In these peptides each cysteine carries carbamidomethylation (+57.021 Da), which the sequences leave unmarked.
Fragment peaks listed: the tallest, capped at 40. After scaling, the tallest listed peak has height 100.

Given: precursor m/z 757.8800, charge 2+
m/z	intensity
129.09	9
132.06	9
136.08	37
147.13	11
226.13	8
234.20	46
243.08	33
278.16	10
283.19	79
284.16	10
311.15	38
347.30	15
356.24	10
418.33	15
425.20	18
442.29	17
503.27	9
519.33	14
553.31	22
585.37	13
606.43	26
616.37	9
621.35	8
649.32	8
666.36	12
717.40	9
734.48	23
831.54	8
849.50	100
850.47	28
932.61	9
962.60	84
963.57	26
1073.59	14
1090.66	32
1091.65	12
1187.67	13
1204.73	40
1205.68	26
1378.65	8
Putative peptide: FYNQIDQSTAISK (0.99)
Elemental formula: C67H103N17O23
Calculated monoisotopic mass: 1513.7413 Da
Observed mass: 1513.745 Da
Residues whose order the peaks leave open: F1-Y2
Peak labels: 147.13 (y1+); 234.20 (y2+); 347.30 (y3+); 418.33 (y4+); 519.33 (y5+); 606.43 (y6+); 734.48 (y7+); 849.50 (y8+); 962.60 (y9+); 1090.66 (y10+); 1204.73 (y11+); 311.15 (b2+); 425.20 (b3+); 553.31 (b4+); 666.36 (b5+); 129.09 (y1-H2O+); 717.40 (y7-NH3+); 831.54 (y8-H2O+); 1073.59 (y10-NH3+); 1187.67 (y11-NH3+); 649.32 (b5-NH3+); 283.19 (a2+); 136.08 (immonium Y); 850.47 (y8+ 13C); 963.57 (y9+ 13C); 1091.65 (y10+ 13C); 1205.68 (y11+ 13C)

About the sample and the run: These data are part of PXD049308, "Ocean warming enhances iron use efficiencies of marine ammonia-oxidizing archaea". The analysed material came from Nitrosopumilus maritimus SCM1. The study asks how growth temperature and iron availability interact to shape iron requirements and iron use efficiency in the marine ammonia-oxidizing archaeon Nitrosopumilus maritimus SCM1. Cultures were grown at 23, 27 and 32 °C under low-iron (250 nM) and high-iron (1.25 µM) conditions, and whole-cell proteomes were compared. Sample details: strain: SCM1; material: whole cells; medium: trace metal clean medium with 1 mM ammonia. The digest was prepared with trypsin. Acquisition was done on Orbitrap Fusion. Low-resolution MS/MS; allow 0.5 m/z on fragment masses.